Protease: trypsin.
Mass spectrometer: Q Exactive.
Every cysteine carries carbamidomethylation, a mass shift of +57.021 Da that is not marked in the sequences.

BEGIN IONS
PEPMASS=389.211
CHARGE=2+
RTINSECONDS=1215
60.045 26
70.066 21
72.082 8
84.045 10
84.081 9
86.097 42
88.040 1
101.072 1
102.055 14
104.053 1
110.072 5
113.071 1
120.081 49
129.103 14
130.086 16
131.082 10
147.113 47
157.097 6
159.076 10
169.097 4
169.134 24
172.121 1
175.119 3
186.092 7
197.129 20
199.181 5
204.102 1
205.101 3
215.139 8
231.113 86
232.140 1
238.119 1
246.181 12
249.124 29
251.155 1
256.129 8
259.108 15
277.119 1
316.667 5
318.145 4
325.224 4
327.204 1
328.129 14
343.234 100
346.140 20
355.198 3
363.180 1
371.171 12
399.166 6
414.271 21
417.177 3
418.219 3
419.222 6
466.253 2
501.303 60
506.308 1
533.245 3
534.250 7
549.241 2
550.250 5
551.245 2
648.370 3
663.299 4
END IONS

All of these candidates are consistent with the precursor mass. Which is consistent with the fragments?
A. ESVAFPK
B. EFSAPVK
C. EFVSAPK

EFSAPVK, candidate B.

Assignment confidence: high
Assigned peaks: 60.045 = imm. S; 70.066 = imm. P; 72.082 = imm. V; 84.045 = imm. E-18; 84.081 = imm. K-17; 102.055 = a1; 120.081 = imm. F; 129.103 = y1-18; 130.086 = y1-17; 131.082 = SA-28 internal; 147.113 = y1; 159.076 = SA internal; 169.097 = AP internal; 169.134 = PV-28 internal; 197.129 = PV internal; 238.119 = SAP-18 internal; 246.181 = y2; 249.124 = a2; 251.155 = y5(2+); 256.129 = SAP internal; 259.108 = b2-18; 277.119 = b2; 325.224 = y3-18; 343.234 = y3; 346.140 = b3-18; 355.198 = SAPV internal; 414.271 = y4; 417.177 = b4-18; 501.303 = y5; 648.370 = y6